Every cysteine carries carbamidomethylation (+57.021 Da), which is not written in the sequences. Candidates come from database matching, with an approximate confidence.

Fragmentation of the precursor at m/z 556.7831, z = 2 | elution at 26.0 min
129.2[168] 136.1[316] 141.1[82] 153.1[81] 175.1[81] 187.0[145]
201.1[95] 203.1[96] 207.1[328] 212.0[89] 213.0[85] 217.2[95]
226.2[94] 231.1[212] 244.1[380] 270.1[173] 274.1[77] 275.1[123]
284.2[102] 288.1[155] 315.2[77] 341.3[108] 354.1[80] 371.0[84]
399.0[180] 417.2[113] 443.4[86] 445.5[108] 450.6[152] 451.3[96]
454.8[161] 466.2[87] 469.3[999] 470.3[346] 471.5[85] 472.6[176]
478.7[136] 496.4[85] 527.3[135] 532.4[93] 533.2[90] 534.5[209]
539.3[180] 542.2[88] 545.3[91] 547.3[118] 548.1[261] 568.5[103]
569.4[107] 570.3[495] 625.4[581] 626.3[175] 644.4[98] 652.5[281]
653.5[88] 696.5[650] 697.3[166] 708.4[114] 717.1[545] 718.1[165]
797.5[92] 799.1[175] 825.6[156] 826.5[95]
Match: ADTEAGVPGAPK [99%]
Molecular formula: C47H77N13O18
Calculated monoisotopic mass: 1111.5510 Da
Precursor error: +0.6 ppm
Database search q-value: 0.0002
Precursor neutral mass: 1111.552 Da
Order not shown by the fragments: A1-D2, P8-G9, P11-K12
Assigned peaks: 187.0 b2, 226.2 y2-H2O, 244.1 y2, 270.1 b3-H2O, 288.1 b3, 315.2 y3, 354.1 y4-H2O, 417.2 b4, 451.3 y5-H2O, 469.3 y5, 470.3 y5 isotope, 545.3 b6, 568.5 y6, 625.4 y7, 696.5 y8, 697.3 y8 isotope, 825.6 y9, 826.5 y9 isotope

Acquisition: The origin of the sample is Methylorubrum extorquens PA1. Sample conditions: strain: PA1; material: bacterial cells. Protease used: trypsin. Note that the data were acquired on Orbitrap Fusion with HCD fragmentation. Expect fragment mass errors of up to 0.5 m/z.